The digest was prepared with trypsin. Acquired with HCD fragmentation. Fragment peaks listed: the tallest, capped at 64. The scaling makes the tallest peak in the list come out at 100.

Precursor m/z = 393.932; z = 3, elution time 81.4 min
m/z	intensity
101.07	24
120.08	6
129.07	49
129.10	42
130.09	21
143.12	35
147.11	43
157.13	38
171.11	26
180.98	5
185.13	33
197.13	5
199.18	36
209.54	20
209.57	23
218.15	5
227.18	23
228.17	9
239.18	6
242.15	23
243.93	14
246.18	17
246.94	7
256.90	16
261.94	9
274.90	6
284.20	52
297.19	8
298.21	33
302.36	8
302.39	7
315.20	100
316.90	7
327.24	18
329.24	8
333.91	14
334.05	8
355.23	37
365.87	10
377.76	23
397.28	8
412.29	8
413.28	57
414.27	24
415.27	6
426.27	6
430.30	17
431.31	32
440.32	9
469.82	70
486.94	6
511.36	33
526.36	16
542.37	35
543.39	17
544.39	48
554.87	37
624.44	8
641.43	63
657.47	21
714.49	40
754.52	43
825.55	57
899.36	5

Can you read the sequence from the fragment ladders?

A precursor at m/z 393.932 with charge 3+ means a neutral mass of 1178.774 Da.

The y ions, taken from the C-terminus, build up from water plus a proton (19.018):
y1 147.11: +128.09 = K
y2 218.15: +71.04 = A
y3 315.20: +97.05 = P
y4 414.27: +99.07 = V
y5 542.37: +128.10 = K
y6 641.43: +99.06 = V
y7 754.52: +113.09 = L/I
y8 825.55: +71.03 = A
What remains between the final y ion and the whole peptide (MH+)? 354.23 = a gap of unknown composition

From the N-terminus, the b series, with one proton (1.007) as its origin:
b? 129.07: +128.06 = possibly Q, or A + G (order not shown)
b? 242.15: +113.08 = L/I
b? 355.23: +113.08 = L/I
b? 426.27: +71.04 = A

Result: <128.06>LLALVKVPAK, incomplete where a mass is shown. Mass does not tell L from I, so L stands for either.

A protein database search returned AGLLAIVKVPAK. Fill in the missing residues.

AG accounts for the 128.06 gap (calc. 128.059).
Peptide mass: 1178.775 Da (calculated).

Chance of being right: 99%
Annotated peaks: 101.07 a2, 129.07 b2, 129.10 y1-H2O, 130.09 y1-NH3, 143.12 GL-CO internal, 147.11 y1, 157.13 LA-CO internal, 171.11 GL internal, 185.13 LA internal, 197.13 VP internal, 199.18 LL-CO internal, 218.15 y2, 227.18 LL internal, 228.17 VK internal, 242.15 b3, 284.20 GLL internal, 297.19 y3-H2O, 298.21 LLA internal, 315.20 y3, 327.24 a4, 355.23 b4, 377.76 y7++, 412.29 AIVK internal, 413.28 y8++, 414.27 y4, 426.27 b5, 440.32 IVKV internal, 469.82 y9++, 526.36 y10++, 542.37 y5, 554.87 y11++, 641.43 y6, 754.52 y7, 825.55 y8